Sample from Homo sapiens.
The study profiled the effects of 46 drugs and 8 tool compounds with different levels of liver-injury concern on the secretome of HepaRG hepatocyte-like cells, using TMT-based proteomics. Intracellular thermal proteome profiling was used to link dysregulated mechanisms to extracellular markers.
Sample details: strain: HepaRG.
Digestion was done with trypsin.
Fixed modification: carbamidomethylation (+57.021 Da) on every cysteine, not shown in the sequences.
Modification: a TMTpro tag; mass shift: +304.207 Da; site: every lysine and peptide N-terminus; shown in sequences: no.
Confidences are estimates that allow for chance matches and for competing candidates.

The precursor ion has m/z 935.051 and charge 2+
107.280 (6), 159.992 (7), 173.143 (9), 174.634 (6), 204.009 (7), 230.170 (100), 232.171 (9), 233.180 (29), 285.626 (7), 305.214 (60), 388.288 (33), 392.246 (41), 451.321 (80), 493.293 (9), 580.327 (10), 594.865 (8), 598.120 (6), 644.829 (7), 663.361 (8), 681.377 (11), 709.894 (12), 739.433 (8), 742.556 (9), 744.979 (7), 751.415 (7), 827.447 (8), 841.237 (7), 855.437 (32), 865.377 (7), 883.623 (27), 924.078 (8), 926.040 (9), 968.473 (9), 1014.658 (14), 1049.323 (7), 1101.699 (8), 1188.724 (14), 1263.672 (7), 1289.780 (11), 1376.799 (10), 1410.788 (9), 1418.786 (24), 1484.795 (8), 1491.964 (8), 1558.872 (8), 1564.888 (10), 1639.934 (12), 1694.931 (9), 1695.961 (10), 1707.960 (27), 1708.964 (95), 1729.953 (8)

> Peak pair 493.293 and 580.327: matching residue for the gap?
gap=87.034; residue=serine (S); residue mass=87.032

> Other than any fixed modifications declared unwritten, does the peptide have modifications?
No modifications to list.

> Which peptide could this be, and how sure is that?
STSTSSMKK
How sure: 99%

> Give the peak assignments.
- 305.21: whole tag
- 392.25: b(1)
- 451.32: y(1)
- 493.29: b(2)
- 580.33: b(3)
- 594.87: y(5)^2
- 663.36: b(4)-H2O
- 681.38: b(4)
- 709.89: b(8)^2
- 739.43: y(8)^2
- 827.45: a(6)
- 855.44: b(6)
- 883.62: y(2)
- 926.04: p-H2O^2
- 968.47: b(7)-H2O
- 1014.66: y(3)
- 1101.70: y(4)
- 1188.72: y(5)
- 1289.78: y(6)
- 1376.80: y(7)
- 1418.79: b(8)

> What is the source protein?
Microtubule-associated protein 4 (MAP4, P27816), residues 863 to 871.

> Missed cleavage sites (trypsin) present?
1 missed, following K8.